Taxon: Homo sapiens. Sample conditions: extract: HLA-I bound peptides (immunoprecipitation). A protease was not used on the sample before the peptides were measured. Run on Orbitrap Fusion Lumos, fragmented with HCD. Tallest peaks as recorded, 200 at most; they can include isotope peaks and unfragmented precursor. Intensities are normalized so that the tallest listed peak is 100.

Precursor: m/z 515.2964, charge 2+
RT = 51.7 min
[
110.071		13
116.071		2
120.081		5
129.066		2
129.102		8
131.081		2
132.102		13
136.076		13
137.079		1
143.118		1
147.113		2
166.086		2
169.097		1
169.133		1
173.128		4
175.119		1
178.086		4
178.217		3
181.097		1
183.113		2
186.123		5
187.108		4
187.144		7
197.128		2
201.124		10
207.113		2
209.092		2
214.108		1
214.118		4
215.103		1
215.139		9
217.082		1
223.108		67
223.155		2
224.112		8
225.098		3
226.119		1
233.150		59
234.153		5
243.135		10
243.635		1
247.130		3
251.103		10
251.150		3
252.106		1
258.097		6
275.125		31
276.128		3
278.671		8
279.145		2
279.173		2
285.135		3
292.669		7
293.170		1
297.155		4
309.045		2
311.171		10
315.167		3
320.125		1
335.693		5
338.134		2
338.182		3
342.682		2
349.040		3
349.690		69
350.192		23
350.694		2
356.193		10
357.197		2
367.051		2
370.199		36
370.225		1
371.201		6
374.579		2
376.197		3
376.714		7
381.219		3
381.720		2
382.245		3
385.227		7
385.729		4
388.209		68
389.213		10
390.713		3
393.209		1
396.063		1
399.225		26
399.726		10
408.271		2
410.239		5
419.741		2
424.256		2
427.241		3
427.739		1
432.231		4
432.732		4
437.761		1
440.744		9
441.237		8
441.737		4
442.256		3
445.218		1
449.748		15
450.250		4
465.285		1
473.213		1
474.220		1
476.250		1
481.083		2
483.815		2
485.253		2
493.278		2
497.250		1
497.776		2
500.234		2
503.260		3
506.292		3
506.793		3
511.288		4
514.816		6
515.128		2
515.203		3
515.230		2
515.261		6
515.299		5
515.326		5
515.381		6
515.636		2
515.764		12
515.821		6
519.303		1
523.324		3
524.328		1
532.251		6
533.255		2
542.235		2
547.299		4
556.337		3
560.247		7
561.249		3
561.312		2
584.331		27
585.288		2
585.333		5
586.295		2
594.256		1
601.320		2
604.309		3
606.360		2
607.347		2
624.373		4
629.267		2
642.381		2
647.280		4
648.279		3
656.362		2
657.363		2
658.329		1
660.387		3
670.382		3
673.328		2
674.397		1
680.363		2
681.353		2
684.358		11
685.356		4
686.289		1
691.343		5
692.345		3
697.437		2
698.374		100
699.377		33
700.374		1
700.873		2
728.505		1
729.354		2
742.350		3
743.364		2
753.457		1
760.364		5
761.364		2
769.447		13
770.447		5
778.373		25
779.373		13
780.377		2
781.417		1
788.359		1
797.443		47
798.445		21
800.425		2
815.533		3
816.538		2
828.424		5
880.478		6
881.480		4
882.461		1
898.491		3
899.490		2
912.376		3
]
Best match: HHIPVNVTL
ID confidence: confident
Modified residues: none
Elemental formula: C47H76N14O12
Error: +1.5 ppm
Matched intensity: 61%
Taxon: Homo sapiens
Residues whose order the peaks leave open: none
Assignments: 698.37 is b_6; 349.69 is b_6++; 388.21 is b_3; 233.15 is y_2; 797.44 is b_7; 370.20 is b_3-H2O; 699.38 is b_6 M+1; 275.13 is b_2; 584.33 is b_5; 399.23 is b_7++; 350.19 is b_6++ M+1; 798.45 is b_7 M+1; 449.75 is b_8++; 110.07 is Imm-H; 769.45 is a_7; 132.10 is y_1; 399.73 is b_7++ M+1; 243.14 is b_4++; 311.17 is internal-PVN; 201.12 is internal-VT; 389.21 is b_3 M+1; 440.74 is b_8-H2O++; 215.14 is y_2-H2O; 441.24 is b_8-NH3++; 292.67 is b_5++; 880.48 is b_8-H2O; 371.20 is b_3-H2O M+1; 186.12 is internal-VN-CO; 770.45 is a_7 M+1; 585.33 is b_5 M+1; 410.24 is internal-PVNV; 515.30 is p++; 234.15 is y_2 M+1; 450.25 is b_8++ M+1; 297.16 is internal-NVT-H2O; 214.12 is internal-VN; 881.48 is b_8-H2O M+1; 511.29 is internal-PVNVT; 173.13 is internal-VT-CO; 441.74 is b_8-NH3++ M+1; 624.37 is y_6-H2O; 315.17 is internal-NVT; 898.49 is b_8; 506.29 is p-H2O++; 670.38 is a_6; 247.13 is a_2; 251.15 is internal-HI; 390.71 is b_7-NH3++; 276.13 is b_2 M+1; 506.79 is p-H2O++ M+1; 556.34 is a_5; 424.26 is internal-IPVN; 197.13 is internal-PV; 642.38 is y_6; 899.49 is b_8 M+1; 680.36 is b_6-H2O; 681.35 is b_6-NH3; 223.16 is internal-HI-CO; 183.11 is internal-VT-H2O; 350.69 is b_6++ M+2; 169.13 is internal-PV-CO; 243.64 is b_4++ M+1; 293.17 is b_5++ M+1; 700.37 is b_6 M+2; 437.76 is y_8-H2O++
Further peaks fit a co-eluting peptide: SYSSTFHSL (2+), giving 251.10 is b_2; 338.13 is b_3; 356.19 is y_3; 503.26 is y_4; 604.31 is y_5; 691.34 is y_6; 778.37 is y_7